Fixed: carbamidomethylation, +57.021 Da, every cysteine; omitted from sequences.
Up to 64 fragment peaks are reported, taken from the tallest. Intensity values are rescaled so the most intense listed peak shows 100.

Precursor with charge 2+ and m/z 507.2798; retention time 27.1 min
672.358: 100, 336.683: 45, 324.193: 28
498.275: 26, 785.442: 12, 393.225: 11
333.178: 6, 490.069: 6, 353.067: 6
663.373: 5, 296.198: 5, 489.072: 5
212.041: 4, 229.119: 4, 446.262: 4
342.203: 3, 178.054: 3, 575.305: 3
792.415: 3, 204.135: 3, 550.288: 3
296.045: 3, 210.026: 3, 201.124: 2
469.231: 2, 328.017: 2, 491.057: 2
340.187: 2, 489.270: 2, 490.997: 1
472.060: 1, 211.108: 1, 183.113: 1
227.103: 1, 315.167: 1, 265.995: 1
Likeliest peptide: EVLPELEGK [99%]
Modifications: none | Chemical formula: C45H76N10O16 | Precursor mass error: +1.0 ppm | Matched intensity: 86% | Observed mass: 1012.545 Da | Residues whose order the peaks leave open: E1-V2, G8-K9
Matched peaks: y2 204.135 | y3 333.178 | y4 446.262 | y5 575.305 | y6 672.358 | y6^2+ 336.683 | y7 785.442 | y7^2+ 393.225 | b2 229.119 | b3 342.203 | y3-H2O 315.167 | b2-H2O 211.108 | b3-H2O 324.193 | b5-H2O 550.288 | b6-H2O 663.373 | b7-H2O 792.415 | a2 201.124 | parent-H2O^2+ 498.275 | internal PE 227.103 | internal LPE 340.187 | internal PELE 469.231

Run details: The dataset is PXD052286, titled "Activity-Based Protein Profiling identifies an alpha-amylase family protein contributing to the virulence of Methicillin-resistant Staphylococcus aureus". Biological source: Staphylococcus aureus. Proteins were proteolysed with trypsin. Instrument and fragmentation method: LTQ Orbitrap, CID.